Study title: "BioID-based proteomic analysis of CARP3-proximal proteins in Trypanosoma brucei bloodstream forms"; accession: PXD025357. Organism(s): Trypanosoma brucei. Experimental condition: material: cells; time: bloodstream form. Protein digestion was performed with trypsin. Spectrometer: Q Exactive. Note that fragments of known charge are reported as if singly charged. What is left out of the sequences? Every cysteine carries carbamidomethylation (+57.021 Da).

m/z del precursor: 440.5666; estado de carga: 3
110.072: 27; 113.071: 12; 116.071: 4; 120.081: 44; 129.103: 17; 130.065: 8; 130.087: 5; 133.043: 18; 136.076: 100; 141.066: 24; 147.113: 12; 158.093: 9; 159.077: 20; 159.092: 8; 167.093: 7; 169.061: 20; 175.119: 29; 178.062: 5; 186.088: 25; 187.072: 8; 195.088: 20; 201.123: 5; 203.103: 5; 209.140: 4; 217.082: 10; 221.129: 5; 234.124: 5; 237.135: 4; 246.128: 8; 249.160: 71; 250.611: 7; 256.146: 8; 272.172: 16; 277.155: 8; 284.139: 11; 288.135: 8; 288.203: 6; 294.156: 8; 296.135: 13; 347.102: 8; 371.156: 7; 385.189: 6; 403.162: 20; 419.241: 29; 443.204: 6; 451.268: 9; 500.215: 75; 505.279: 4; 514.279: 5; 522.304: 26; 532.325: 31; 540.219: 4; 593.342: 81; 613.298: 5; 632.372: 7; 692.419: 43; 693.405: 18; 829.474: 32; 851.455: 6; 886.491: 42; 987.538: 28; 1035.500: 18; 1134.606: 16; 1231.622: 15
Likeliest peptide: ANFTGHVAAYLR
Conf.: almost certain, 99%
Runners-up: n/a
Source protein: C2 NT-type domain-containing protein (Tb08.10J17.430, Q581A4)
Position in protein: 251-262
Organism: Trypanosoma brucei
Measured neutral mass: 1318.678 Da
Marked peaks:
* 175.119 = y1+
* 288.203 = y2+
* 451.268 = y3+
* 522.304 = y4+
* 593.342 = y5+
* 829.474 = y7+
* 886.491 = y8+
* 987.538 = y9+
* 1134.606 = y10+
* 186.088 = b2+
* 505.279 = y4-NH3+
* 1231.622 = y11-NH3+
* 169.061 = b2-NH3+
* 158.093 = a2+
* 141.066 = internal TG-H2O
* 159.077 = internal TG
* 167.093 = internal GH-CO
* 195.088 = internal GH
* 209.140 = internal HV-CO
* 237.135 = internal HV
* 249.160 = internal YL-CO
* 277.155 = internal YL
* 294.156 = internal GHV
* 296.135 = internal TGH
* 443.204 = internal FTGH
* 110.072 = imm. H
* 120.081 = imm. F
* 136.076 = imm. Y